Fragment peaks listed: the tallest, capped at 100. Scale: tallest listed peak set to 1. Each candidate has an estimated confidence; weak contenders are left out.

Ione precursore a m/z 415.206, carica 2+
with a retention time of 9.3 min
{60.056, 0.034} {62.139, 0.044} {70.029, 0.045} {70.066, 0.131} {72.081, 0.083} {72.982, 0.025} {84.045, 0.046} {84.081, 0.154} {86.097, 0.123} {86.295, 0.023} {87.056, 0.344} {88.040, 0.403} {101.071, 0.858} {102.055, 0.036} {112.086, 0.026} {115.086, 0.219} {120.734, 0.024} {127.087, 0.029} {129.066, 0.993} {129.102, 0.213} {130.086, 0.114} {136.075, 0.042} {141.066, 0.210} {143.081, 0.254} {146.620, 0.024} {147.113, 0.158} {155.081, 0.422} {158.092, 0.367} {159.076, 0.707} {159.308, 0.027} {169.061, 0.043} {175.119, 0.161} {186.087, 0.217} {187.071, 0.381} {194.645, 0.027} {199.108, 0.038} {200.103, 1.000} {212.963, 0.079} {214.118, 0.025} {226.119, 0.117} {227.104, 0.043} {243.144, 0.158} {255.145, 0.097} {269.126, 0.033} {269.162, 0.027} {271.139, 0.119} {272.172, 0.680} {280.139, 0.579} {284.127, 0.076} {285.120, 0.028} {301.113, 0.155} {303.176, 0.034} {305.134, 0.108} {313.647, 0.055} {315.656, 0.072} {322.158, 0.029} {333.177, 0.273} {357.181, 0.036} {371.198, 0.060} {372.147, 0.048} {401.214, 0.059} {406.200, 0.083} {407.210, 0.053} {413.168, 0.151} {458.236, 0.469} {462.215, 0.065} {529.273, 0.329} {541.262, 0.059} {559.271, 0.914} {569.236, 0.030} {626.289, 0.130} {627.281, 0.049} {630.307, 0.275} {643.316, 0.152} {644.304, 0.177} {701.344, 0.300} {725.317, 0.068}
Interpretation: GAAAPEGEK, probability 99%
Chemical formula: C34H56N10O14
Calculated monoisotopic mass: 828.3977 Da
Matched intensity: 59%
Cleavages seen: 6 of 8
Protein: Hypoxia up-regulated protein 1 (HYOU1, A0A3Q1MJM1)
Location: 690-698
Residues the ladder does not order: G1-A2, G7-E8
Fragment matches:
70.066 immonium P
84.045 immonium E-H2O
84.081 immonium K-NH3
101.071 a2+
102.055 immonium E
115.086 internal AA-CO
129.066 b2+
129.102 y1-H2O+
130.086 y1-NH3+
143.081 internal AA
147.113 y1+
159.076 internal EG-CO
169.061 internal EG-H2O
187.071 internal EG
199.108 internal PE-CO
200.103 b3+
214.118 internal AAA
227.104 internal PE
243.144 a4+
271.139 b4+
280.139 y5++
315.656 y6++
333.177 y3+
406.200 p-H2O++
413.168 internal PEGE
462.215 y4+
541.262 y5-H2O+
559.271 y5+
630.307 y6+
701.344 y7+

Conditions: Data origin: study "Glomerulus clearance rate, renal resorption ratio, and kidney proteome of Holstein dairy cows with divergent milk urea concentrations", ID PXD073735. The sample was sourced from Bos taurus. Sample conditions: strain: German Holstein; material: kidney cortex and medulla; medium: total mixed ration, 15% crude protein. Protease for the digest: trypsin. The peptides were measured on Q Exactive HF.